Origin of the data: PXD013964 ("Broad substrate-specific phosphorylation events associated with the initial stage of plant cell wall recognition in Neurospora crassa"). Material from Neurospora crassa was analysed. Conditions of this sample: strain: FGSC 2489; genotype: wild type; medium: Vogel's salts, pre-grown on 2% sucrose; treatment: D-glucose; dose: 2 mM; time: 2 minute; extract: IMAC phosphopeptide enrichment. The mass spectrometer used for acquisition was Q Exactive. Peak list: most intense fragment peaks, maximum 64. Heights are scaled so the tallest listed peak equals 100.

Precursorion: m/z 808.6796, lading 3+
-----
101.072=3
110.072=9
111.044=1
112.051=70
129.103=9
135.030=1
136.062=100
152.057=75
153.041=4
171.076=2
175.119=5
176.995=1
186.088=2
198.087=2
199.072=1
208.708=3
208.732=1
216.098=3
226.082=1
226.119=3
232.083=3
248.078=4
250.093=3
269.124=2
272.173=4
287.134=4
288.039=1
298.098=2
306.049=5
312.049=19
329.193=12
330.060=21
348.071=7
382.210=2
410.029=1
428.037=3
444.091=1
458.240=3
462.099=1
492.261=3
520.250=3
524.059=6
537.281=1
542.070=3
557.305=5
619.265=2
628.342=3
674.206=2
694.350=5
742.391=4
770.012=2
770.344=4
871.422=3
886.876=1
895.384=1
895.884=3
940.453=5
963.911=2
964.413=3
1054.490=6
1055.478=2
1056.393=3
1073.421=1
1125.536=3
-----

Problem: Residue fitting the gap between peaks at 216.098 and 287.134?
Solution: The match is alanine (A): gap 71.036, residue mass 71.037.

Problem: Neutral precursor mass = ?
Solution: 2423.017 Da, from (m/z − 1.00728) × 3.

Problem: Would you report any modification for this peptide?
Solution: The answer is yes: carbamidomethylation on C6, carbamidomethylation on C8 and phosphorylation on S13.

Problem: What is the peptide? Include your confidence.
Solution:
#1 QSALHC[+57.0215]TC[+57.0215]DKANS[+79.9663]ENAVEGPR [high]

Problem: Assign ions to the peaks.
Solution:
a1	101.072
imm. H	110.072
y1	175.119
b2-H2O	198.087
b2-NH3	199.072
b2	216.098
b3-H2O	269.124
y2	272.173
b3	287.134
y3	329.193
b4-H2O	382.210
y4	458.240
b5-NH3	520.250
b5	537.281
y5	557.305
y6	628.342
y7	742.391
y8	871.422
y16-H3PO4++	895.384
y9-H3PO4	940.453
y17-H3PO4++	963.911
y17-H3PO4++ 13C	964.413
y10-H3PO4	1054.490
y10-H3PO4 13C	1055.478
b9-NH3	1056.393
b9	1073.421
y11-H3PO4	1125.536

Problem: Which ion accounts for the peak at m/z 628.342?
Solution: Identity of m/z 628.342: y6 - the last 6 residues (AVEGPR), charge 1+.